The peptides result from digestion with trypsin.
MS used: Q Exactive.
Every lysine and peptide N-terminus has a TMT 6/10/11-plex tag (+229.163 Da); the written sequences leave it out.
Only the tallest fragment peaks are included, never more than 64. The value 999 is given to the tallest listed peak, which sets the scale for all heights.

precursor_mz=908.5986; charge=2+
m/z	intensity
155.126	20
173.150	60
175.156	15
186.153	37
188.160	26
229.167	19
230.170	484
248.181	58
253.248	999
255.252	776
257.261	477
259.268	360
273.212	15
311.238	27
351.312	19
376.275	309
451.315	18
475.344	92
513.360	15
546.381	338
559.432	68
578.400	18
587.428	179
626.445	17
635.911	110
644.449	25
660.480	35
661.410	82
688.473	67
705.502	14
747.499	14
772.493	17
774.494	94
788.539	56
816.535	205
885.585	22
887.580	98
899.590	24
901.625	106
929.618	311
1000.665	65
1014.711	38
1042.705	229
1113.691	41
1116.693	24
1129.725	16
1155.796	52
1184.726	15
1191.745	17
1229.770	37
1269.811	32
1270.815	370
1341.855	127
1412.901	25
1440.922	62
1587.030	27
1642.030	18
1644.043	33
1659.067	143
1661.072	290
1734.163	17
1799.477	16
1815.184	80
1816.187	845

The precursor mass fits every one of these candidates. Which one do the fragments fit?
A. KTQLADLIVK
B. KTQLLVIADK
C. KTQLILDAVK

Option C: KTQLILDAVK. Tally of matched b and y ions: 11 for A, 11 for B and 19 for C.

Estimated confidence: almost certain, 99%
Identified fragments: 376.275 [y1], 475.344 [y2], 546.381 [y3], 661.410 [y4], 774.494 [y5], 887.580 [y6], 1000.665 [y7], 1229.770 [y9], 587.428 [b1], 688.473 [b2], 816.535 [b3], 929.618 [b4], 1042.705 [b5], 1155.796 [b6], 578.400 [b6²⁺], 1270.815 [b7], 635.911 [b7²⁺], 1341.855 [b8], 1440.922 [b9], 559.432 [a1], 660.480 [a2], 788.539 [a3], 901.625 [a4], 1014.711 [a5], 899.590 [prec-H2O²⁺], 1816.187 [prec], 230.170 [tag ion]